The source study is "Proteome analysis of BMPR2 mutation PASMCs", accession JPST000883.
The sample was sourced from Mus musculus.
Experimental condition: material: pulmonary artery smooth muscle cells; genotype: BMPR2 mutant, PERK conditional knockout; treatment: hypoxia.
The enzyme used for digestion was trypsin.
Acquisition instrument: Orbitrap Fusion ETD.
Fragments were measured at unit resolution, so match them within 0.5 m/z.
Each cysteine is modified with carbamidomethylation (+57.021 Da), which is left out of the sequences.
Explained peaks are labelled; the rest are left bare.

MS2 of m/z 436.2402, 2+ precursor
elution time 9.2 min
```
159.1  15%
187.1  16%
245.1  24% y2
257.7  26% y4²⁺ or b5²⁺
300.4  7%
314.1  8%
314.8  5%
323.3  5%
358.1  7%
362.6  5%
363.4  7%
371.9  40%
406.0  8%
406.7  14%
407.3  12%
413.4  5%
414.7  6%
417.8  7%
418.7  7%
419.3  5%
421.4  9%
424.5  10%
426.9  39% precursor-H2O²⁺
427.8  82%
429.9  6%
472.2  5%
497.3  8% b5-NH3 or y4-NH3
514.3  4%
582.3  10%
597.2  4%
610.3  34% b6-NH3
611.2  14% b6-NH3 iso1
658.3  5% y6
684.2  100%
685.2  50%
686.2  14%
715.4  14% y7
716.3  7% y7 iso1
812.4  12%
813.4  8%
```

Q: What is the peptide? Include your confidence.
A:
#1 RGGSRLPE [99%]